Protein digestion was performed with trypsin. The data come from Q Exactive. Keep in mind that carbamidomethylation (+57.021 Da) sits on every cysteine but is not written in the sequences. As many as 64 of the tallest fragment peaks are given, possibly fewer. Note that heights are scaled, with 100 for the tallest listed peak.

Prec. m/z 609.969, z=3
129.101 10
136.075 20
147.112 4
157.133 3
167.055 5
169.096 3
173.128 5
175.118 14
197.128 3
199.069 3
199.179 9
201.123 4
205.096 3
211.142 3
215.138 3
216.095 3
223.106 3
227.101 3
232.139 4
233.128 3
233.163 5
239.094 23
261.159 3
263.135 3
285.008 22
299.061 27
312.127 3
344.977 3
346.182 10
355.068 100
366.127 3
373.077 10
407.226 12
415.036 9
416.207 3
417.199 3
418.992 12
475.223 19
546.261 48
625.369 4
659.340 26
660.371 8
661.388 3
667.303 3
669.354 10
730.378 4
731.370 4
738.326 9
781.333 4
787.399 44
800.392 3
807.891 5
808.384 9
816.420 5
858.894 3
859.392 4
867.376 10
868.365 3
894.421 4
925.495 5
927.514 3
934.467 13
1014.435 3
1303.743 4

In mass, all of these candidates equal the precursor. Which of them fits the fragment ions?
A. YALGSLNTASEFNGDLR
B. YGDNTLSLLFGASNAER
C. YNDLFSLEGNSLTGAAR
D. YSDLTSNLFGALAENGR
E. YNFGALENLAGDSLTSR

YSDLTSNLFGALAENGR, listed as D. In terms of matched b and y ions, the counts are 1 for A, 1 for B, 1 for C, 12 for D and 1 for E.

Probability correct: 0.99
Ion assignments: 546.26 y5, 787.40 y8, 659.34 y6, 136.08 Y immonium, 475.22 y4, 175.12 y1, 934.47 y9, 346.18 y3, 730.38 y7, 894.42 b8, 781.33 b7, 232.14 y2, 366.13 b3, 223.11 a2